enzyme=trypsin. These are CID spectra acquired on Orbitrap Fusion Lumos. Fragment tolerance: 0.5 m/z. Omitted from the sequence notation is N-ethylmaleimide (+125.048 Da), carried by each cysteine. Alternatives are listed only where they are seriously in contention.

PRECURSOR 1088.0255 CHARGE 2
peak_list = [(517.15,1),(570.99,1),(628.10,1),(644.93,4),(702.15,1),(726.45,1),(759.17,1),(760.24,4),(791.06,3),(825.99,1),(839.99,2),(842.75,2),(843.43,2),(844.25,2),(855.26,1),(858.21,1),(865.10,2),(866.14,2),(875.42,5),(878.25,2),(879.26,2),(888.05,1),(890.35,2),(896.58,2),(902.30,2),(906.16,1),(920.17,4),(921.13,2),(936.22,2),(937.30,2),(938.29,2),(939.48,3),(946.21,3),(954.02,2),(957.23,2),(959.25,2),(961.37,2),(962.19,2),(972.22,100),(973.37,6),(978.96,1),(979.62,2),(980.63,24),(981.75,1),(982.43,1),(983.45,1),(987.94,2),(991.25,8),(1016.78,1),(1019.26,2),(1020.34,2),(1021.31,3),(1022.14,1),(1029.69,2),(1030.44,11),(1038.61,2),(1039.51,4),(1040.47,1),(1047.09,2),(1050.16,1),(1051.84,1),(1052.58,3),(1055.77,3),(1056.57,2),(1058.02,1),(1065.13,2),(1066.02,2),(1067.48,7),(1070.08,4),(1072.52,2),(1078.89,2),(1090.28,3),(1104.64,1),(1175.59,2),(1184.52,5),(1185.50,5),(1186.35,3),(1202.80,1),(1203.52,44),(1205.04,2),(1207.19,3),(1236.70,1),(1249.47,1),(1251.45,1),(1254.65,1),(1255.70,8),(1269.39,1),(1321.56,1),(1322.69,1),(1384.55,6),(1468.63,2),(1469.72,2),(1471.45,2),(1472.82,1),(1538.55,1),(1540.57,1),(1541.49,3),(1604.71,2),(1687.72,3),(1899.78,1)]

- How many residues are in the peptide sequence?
  19 residues long.

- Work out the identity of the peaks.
  972.22 y8, 1203.52 b11, 1255.70 y11, 991.25 b9, 1067.48 y9-H2O, 1384.55 y12, 1184.52 y10, 875.42 y7, 920.17 b8, 760.24 y6, 1090.28 b10, 791.06 b7, 1052.58 y18++, 1604.71 y14, 1072.52 b10-H2O, 1078.89 precursor-H2O++, 921.13 b8 13C

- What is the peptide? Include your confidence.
  ALEEQGYEAVIPDDQLQEK (0.99)

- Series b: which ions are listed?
  b7, b8, b9, b10 and b11.

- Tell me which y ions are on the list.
  y6, y7, y8, y10, y11, y12, y14 and y18.

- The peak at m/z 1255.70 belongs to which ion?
  m/z 1255.70 corresponds to y11, i.e. the last 11 residues (AVIPDDQLQEK), charge 1+.

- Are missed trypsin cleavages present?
  None.